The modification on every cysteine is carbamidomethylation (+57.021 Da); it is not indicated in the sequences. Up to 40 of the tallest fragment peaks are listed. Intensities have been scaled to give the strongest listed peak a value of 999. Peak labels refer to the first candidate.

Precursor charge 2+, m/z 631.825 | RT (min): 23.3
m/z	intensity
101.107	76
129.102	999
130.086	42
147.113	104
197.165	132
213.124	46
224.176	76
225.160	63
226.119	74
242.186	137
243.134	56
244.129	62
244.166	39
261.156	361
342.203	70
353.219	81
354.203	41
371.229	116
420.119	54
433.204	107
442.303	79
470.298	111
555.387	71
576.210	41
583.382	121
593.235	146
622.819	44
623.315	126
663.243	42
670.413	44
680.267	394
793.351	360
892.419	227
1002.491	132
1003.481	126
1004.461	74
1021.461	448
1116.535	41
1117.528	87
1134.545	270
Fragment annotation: 147.113 y1+ | 261.156 y2+ | 433.204 y4+ | 593.235 y5+ | 680.267 y6+ | 793.351 y7+ | 892.419 y8+ | 1021.461 y9+ | 1134.545 y10+ | 242.186 b2+ | 371.229 b3+ | 470.298 b4+ | 583.382 b5+ | 670.413 b6+ | 1002.491 b9+ | 1116.535 b10+ | 129.102 y1-H2O+ | 130.086 y1-NH3+ | 244.129 y2-NH3+ | 576.210 y5-NH3+ | 663.243 y6-NH3+ | 1117.528 y10-NH3+ | 224.176 b2-H2O+ | 225.160 b2-NH3+ | 353.219 b3-H2O+ | 354.203 b3-NH3+ | 101.107 a1+ | 442.303 a4+ | 555.387 a5+ | 622.819 prec-H2O++ | 623.315 prec-NH3++ | 243.134 int LE | 342.203 int LEV | 420.119 int SCGD
Plausible peptides:
#1 KLEVLSCGDNK - 99%
Modified residues: only the fixed ones; Calculated monoisotopic mass: 1261.6336 Da; Share of listed intensity explained: 91%; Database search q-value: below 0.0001; Neutral mass: 1261.635 Da

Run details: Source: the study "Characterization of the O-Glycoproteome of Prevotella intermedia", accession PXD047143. Source species: Prevotella intermedia ATCC 25611 = DSM 20706. Recorded for this sample: strain: ATCC 25611. Cleavage enzyme: trypsin. The instrument used was Orbitrap Fusion Lumos.